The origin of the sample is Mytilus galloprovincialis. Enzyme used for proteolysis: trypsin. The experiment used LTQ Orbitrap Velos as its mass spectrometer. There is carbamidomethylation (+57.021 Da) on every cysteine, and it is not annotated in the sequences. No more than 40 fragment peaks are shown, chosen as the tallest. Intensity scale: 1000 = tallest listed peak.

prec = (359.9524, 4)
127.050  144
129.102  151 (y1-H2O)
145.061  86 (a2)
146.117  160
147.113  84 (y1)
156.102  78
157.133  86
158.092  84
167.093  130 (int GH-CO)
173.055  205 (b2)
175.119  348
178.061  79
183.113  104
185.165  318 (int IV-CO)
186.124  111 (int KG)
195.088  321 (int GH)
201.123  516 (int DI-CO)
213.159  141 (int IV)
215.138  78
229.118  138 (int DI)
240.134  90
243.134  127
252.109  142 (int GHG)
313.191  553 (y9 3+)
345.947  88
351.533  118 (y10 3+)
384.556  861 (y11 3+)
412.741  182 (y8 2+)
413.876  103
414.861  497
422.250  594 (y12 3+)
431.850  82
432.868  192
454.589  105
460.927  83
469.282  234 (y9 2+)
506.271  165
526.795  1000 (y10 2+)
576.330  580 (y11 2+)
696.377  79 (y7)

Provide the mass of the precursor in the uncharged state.
1435.780 Da, i.e. (m/z − 1.00728) × 4.

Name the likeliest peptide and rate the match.
GDIVDIKGHGAVQK
Reliability: firm, 99%
Alternative assignments: none found

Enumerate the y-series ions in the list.
y1, y7, y8, y9, y10, y11 and y12.

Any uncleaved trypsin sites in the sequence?
Missed cleavage count: 1; located after K7.

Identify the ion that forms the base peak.
Ion: y10 2+. m/z: 526.795. Corresponds to the last 10 residues (DIKGHGAVQK), charge 2+.

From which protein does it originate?
Large ribosomal subunit protein eL21 (MGAL_10B025907, A0A8B6DM16), residues 37 to 50.